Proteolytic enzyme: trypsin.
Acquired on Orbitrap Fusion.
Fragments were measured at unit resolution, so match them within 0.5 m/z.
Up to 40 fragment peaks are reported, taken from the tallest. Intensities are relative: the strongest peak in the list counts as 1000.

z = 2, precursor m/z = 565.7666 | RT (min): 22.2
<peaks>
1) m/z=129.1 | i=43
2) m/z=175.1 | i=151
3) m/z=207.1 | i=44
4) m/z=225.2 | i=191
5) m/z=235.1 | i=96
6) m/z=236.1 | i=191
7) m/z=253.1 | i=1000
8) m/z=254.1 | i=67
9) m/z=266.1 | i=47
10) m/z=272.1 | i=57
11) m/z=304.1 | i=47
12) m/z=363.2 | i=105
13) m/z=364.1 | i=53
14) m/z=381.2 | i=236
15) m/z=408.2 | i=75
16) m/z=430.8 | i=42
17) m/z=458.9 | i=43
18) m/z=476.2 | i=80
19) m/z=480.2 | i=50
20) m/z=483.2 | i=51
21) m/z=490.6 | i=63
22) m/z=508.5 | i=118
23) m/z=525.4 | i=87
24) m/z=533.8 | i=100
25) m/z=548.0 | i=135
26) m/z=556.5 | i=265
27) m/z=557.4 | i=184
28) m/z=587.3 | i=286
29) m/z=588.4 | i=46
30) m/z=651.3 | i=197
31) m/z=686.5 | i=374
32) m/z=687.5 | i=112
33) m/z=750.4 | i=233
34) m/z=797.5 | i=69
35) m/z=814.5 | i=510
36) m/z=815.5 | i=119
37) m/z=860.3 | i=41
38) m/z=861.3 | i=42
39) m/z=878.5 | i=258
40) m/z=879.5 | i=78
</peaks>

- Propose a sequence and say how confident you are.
  DHQVSLM(ox)ER
Chance of being right: 99%
Lower-ranked matches: none

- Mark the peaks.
  175.1 y_1 | 225.2 a_2 | 235.1 b_2-H2O | 236.1 b_2-NH3 | 253.1 b_2 | 304.1 y_2 | 363.2 b_3-H2O | 381.2 b_3 | 430.8 y_7-H2O++ | 480.2 b_4 | 508.5 y_8++ | 651.3 y_5 | 750.4 y_6 | 861.3 y_7-NH3 | 878.5 y_7 | 879.5 y_7 13C

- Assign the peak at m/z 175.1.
  m/z 175.1 represents y_1, namely the last residue (R), charge 1+.

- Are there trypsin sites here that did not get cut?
  No missed sites.